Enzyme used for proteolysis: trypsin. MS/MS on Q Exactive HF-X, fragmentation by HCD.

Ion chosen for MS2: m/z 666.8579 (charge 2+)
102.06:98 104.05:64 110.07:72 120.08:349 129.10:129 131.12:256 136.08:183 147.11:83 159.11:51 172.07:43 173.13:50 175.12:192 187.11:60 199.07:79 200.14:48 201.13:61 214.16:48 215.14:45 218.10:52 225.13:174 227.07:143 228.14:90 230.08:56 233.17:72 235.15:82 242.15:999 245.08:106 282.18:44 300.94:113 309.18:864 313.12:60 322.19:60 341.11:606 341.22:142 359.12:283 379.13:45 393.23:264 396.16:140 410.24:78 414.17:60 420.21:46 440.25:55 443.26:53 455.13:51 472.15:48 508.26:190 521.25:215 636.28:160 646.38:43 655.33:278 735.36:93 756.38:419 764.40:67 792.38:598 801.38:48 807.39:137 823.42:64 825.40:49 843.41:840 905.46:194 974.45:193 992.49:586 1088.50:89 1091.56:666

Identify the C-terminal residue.
R (arginine).

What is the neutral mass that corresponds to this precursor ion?
(m/z − 1.00728) × 2 = 1331.701 Da.

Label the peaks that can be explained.
104.05  M immonium
175.12  y_1
214.16  a_2
225.13  b_2-NH3
242.15  b_2
341.22  b_3
410.24  b_4-H2O
420.21  y_4
521.25  y_5
636.28  y_6
735.36  y_7
792.38  y_8
905.46  y_9
992.49  y_10
1091.56  y_11

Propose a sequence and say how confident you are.
LQVSLGVDTGMGR (prob. 99%)

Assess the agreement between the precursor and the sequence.
Expected m/z 666.8506; deviation +10.9 ppm.

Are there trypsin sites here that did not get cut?
It has none.

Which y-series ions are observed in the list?
y1, y4, y5, y6, y7, y8, y9, y10 and y11.